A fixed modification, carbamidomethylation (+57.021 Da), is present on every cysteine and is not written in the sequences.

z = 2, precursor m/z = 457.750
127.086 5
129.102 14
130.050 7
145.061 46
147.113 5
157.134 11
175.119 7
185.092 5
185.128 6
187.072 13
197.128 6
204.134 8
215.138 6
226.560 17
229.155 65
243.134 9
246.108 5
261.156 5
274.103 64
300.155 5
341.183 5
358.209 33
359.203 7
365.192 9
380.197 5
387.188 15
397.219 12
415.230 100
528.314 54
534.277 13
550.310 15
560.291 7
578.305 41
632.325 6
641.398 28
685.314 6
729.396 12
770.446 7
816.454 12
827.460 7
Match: SGELIGPGGK
Probability correct: 0.99
Close rivals: -
Mods: none
Chemical formula: C39H67N11O14
Calculated mass: 913.4869 Da
Explained intensity: 61%
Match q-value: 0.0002
Protein match: Polyribonucleotide nucleotidyltransferase (pnp, A0ABX5QTR9)
Location: 570-579
Taxon: Fervidobacterium changbaicum
Neutral mass: 913.485 Da
Residues whose order the peaks leave open: none
Fragment assignments: y1-H2O = 129.102 | b2 = 145.061 | y1 = 147.113 | internal-GE = 187.072 | y2 = 204.134 | internal-EL-CO = 215.138 | internal-EL = 243.134 | a3 = 246.108 | y3 = 261.156 | b3 = 274.103 | internal-GEL = 300.155 | y4-NH3 = 341.183 | y4 = 358.209 | b4 = 387.188 | y5 = 415.230 | y6 = 528.314 | y7 = 641.398 | y8 = 770.446 | y9 = 827.460

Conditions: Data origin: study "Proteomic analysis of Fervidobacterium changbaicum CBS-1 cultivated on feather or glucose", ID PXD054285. The material is from Fervidobacterium changbaicum. Sample conditions: strain: CBS-1; genome: CP026721. Proteins were proteolysed with trypsin. Tandem mass spectra were obtained on Orbitrap Exploris 480.